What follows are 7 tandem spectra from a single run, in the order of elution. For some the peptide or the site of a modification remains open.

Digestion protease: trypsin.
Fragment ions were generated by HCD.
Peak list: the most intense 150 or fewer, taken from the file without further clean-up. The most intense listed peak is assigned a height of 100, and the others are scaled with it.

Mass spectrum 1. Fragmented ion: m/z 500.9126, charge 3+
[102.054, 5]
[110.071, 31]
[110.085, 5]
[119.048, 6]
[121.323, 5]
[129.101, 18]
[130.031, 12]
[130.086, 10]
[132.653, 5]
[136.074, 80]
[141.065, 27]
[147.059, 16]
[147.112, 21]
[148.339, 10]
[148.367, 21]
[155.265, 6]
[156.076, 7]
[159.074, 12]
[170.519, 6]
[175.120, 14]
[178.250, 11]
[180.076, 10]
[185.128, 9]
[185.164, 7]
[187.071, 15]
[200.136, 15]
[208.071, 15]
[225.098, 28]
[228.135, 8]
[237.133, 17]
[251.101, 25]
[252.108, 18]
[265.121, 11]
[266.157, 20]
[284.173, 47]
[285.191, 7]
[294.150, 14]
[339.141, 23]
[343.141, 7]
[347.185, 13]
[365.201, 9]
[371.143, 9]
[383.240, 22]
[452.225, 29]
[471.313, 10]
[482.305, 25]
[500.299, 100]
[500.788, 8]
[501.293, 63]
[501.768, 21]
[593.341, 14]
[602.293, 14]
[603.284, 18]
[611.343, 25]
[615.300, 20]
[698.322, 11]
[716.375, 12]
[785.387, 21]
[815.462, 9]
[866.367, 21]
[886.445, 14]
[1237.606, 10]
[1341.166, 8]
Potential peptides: {"SHNLYTC[+71.0371]EVVHK": "fairly high"}
Matched peaks:
Imm-E	102.054
Imm-H	110.071
y1-H2O	129.101
y1-NH3	130.086
Imm-Y	136.074
y1	147.112
b2	225.098
int NL	228.135
int VH	237.133
int HN	252.108
y2	284.173
b3	339.141
y3	383.240
b4	452.225
y4	482.305
y5-H2O	593.341
y5	611.343
b5	615.300
b6-H2O	698.322
y6	785.387
y7	886.445

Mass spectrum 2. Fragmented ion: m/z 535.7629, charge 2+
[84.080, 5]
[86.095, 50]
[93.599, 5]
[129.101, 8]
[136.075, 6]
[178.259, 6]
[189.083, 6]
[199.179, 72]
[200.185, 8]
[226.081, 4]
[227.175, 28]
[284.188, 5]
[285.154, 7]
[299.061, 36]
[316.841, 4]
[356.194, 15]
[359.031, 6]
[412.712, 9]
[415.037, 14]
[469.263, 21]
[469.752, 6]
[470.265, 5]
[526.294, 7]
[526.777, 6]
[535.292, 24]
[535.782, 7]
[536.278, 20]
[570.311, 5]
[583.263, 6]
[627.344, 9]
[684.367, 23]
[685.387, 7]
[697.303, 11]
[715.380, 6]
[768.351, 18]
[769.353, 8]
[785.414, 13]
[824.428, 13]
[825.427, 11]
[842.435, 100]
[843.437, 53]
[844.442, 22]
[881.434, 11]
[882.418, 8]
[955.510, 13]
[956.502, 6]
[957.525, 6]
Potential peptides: {"STLANFDSSK with an M+1 precursor": "medium"}
Matched peaks:
Imm-K-NH3	84.080
Imm-L/I	86.095
y1-H2O	129.101
b2	189.083
y5	583.263
y6	697.303
y7	768.351
y7 M+1	769.353
y8	881.434

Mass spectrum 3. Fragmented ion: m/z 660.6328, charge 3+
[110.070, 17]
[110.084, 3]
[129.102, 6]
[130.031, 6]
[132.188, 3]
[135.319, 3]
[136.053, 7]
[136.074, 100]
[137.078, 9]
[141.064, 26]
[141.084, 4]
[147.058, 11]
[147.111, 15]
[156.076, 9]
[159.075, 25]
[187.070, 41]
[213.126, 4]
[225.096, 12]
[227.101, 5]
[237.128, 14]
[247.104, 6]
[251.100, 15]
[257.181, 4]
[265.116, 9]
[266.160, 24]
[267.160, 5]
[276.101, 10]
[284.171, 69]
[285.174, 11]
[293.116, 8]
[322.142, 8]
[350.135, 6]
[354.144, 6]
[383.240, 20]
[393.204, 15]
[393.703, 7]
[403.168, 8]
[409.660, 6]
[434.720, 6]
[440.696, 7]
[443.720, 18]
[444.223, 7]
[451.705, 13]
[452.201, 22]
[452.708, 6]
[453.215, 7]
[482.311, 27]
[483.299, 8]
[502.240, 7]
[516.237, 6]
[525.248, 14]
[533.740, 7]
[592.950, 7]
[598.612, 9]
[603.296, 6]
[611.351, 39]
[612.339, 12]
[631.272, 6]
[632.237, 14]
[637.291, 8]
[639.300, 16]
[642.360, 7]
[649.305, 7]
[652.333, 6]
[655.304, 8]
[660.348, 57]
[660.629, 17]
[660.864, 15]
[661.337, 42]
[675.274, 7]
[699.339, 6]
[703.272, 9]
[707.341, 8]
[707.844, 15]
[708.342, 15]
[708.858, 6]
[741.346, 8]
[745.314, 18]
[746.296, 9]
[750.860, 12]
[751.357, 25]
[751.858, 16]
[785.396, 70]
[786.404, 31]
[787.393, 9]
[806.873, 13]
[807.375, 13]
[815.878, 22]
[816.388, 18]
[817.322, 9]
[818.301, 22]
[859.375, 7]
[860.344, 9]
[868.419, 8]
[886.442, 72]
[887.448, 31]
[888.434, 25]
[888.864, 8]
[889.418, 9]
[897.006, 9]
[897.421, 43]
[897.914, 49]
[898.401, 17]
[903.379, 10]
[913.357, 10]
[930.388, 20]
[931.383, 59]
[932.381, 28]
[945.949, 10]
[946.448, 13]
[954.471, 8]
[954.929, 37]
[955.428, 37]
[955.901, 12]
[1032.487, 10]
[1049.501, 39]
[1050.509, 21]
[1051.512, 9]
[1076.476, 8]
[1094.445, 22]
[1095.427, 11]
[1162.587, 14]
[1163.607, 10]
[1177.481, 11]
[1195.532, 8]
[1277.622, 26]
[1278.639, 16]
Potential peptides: {"ADYESHN[+0.9840]LYTC[+71.0371]EVVHK": "fairly high"}
Matched peaks:
Imm-H	110.070
y1-H2O	129.102
Imm-Y	136.074
Imm-Y M+1	137.078
y1	147.111
a2	159.075
b2	187.070
int SH	225.096
int YT	265.116
y2-H2O	266.160
y2-H2O M+1	267.160
int TC[+71.0371]	276.101
y2	284.171
y2 M+1	285.174
int YE	293.116
a3	322.142
b3	350.135
y3	383.240
y6++	393.204
y6++ M+1	393.703
y7-H2O++	434.720
y7++	443.720
y7++ M+1	444.223
y4	482.311
y8++	525.248
y14+++	598.612
y5	611.351
precursor+++	660.629
a6	675.274
y11-NH3++	699.339
b6	703.272
y11++	707.844
y11++ M+1	708.342
y12++	751.357
y12++ M+1	751.858
y6	785.396
y6 M+1	786.404
y13-H2O++	806.873
y13-H2O++ M+1	807.375
y13++	815.878
b7	818.301
y7-H2O	868.419
y7	886.442
y7 M+1	887.448
y14++	897.421
a8	903.379
b8-H2O	913.357
b8	931.383
b8 M+1	932.381
y15++	954.929
y15++ M+1	955.428
y8-NH3	1032.487
y8	1049.501
y8 M+1	1050.509
y8 M+2	1051.512
b9	1094.445
y9	1162.587
b10-H2O	1177.481
y10	1277.622

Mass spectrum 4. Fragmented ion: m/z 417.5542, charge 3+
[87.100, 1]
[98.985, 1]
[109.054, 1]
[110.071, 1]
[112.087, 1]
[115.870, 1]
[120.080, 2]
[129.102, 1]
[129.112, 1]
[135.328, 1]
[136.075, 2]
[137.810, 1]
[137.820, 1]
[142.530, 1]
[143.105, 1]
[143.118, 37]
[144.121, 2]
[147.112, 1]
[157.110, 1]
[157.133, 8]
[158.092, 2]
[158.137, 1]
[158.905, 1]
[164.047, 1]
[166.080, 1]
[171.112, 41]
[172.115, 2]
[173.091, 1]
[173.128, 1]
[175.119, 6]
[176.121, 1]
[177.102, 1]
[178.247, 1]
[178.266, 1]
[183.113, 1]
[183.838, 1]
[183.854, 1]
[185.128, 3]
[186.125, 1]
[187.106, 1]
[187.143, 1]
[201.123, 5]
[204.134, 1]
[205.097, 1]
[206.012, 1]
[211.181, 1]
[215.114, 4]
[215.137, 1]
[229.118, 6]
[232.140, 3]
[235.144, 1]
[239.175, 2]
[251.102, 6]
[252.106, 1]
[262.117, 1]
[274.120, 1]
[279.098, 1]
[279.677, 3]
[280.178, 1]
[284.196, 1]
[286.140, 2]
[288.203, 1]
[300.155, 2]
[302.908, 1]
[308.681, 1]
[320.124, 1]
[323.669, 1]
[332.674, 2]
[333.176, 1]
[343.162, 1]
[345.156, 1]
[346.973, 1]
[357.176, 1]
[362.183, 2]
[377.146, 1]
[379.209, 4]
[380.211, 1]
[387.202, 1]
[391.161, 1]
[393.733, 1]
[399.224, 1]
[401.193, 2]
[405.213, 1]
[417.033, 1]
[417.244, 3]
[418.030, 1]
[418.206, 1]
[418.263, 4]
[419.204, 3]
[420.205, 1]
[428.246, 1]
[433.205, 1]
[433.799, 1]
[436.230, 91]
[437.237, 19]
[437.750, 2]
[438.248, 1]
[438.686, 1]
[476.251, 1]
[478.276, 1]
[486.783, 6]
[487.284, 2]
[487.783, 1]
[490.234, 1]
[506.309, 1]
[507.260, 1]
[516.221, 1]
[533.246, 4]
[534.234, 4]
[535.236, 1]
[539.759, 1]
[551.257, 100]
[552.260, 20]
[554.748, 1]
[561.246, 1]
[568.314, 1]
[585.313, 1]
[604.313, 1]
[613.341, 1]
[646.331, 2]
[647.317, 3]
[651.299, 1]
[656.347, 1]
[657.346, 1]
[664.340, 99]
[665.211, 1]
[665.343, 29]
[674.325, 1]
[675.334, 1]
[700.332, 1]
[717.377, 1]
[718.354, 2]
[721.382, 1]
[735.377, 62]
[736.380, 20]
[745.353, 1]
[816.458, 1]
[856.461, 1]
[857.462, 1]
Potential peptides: {"RLMASSPQFGR with an M+1 precursor": "fairly high"}
Matched peaks:
Imm-R-NH3	112.087
Imm-F	120.080
a1	129.112
y1-H2O	157.110
y1-NH3	158.092
y1	175.119
y1 M+1	176.121
b3++	201.123
y2-NH3	215.114
y2	232.140
b6++	323.669
int ASSP	343.162
y3-NH3	362.183
int MASS	377.146
y3	379.209
y3 M+1	380.211
b8++	436.230
y4-NH3	490.234
y4	507.260
y5	604.313
b6	646.331
y6-NH3	674.325
y6-NH3 M+1	675.334

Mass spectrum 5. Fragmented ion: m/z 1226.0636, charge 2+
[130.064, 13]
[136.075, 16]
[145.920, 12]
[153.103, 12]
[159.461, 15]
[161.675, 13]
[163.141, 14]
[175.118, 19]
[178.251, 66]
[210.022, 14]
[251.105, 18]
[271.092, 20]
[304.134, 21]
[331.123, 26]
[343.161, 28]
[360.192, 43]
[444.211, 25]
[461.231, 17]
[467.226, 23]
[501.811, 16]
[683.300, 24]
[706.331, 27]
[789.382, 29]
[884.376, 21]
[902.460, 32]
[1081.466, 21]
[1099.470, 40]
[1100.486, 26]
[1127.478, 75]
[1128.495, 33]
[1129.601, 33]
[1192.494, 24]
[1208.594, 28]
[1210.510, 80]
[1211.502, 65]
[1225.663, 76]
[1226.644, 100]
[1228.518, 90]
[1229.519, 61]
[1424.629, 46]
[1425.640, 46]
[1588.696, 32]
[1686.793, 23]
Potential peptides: {"ETVHESNSGWTPVYVTDNLATM": "fairly high"}
Matched peaks:
Imm-Y	136.075
y2	251.105
y3-H2O	304.134
int ESN	331.123
int DNL	343.161
int PVY	360.192
int TDNL	444.211
b4	467.226
b6	683.300
b8	884.376
b10	1127.478
b11-H2O	1210.510
b11	1228.518
b11 M+1	1229.519
b13	1424.629
b13 M+1	1425.640
b15	1686.793

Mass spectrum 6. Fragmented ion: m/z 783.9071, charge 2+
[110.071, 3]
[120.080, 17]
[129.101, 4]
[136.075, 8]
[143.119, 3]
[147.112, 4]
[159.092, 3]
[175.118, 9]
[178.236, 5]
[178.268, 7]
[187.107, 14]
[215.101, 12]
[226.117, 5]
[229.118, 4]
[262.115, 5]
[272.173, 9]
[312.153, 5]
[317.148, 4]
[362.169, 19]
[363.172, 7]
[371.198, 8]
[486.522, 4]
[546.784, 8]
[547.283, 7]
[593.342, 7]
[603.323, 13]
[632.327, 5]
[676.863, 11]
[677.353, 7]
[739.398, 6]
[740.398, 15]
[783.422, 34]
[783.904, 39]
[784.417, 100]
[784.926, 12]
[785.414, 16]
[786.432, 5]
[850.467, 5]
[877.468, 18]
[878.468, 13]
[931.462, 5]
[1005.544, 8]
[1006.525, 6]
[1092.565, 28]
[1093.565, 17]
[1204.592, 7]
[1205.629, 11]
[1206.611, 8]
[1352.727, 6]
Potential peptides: {"DVFLSQHFFTGLR": "medium"}
Matched peaks:
Imm-H	110.071
Imm-F	120.080
y1	175.118
a2	187.107
b2	215.101
b3	362.169
b3 M+1	363.172
y9++	546.784
y9++ M+1	547.283
y5	593.342
y10++	603.323
y11++	676.863
y6	740.398
precursor++	783.904
y7	877.468
y7 M+1	878.468
y8	1005.544
y9	1092.565
y9 M+1	1093.565
b10-H2O	1204.592
y10	1205.629
y11	1352.727

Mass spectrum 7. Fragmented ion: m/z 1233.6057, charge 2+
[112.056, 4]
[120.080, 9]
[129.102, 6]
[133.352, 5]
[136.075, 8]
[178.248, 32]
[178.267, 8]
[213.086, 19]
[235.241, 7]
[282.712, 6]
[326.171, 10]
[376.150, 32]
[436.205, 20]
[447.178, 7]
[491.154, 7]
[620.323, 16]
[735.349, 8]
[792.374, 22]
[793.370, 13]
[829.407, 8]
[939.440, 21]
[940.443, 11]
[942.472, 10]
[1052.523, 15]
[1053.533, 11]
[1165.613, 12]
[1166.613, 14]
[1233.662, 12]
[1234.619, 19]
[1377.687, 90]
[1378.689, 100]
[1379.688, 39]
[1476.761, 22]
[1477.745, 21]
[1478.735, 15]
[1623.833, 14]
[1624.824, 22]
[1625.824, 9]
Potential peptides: {"FASAGYM(ox)VFVPDILFGDAISSDK": "fairly high"}
Matched peaks:
Imm-F	120.080
y1-H2O	129.102
Imm-Y	136.075
int PD	213.086
int PDI	326.171
y4	436.205
y6	620.323
y7	735.349
y8	792.374
y8 M+1	793.370
y9	939.440
y9 M+1	940.443
y10	1052.523
y10 M+1	1053.533
y11	1165.613
y11 M+1	1166.613
y13	1377.687
y13 M+1	1378.689
y13 M+2	1379.688
y14	1476.761
y15	1623.833
y15 M+1	1624.824
y15 M+2	1625.824